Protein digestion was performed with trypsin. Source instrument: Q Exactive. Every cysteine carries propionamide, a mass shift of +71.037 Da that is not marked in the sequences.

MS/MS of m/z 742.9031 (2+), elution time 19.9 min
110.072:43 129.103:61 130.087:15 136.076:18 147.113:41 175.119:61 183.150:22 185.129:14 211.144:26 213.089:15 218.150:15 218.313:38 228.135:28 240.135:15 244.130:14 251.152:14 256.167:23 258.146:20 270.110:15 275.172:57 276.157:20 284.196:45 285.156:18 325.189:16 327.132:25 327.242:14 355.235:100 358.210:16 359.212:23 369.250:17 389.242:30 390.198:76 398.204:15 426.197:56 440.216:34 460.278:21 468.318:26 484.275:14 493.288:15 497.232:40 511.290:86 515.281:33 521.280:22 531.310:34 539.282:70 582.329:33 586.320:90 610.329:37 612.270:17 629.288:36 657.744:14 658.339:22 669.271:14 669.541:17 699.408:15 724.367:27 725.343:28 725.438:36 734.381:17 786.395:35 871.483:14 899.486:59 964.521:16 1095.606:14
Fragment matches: 110.072 = Imm-H, 129.103 = y1-H2O, 130.087 = y1-NH3, 147.113 = y1, 218.150 = y2, 258.146 = y3-NH3, 275.172 = y3, 390.198 = y4, 440.216 = PVN[Deamidated]GA internal, 493.288 = a5, 521.280 = b5, 586.320 = y6, 658.339 = b6, 699.408 = y7, 786.395 = b7, 899.486 = b8, 964.521 = y9, 1095.606 = b10
Candidate peptides:
1. LGVNHHQIPVN[Deamidated]GAK: 95%
PTMs: deamidation on N11
Formula: C65H105N21O19
Precursor mass error: +1.4 ppm
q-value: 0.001
Observed mass: 1483.792 Da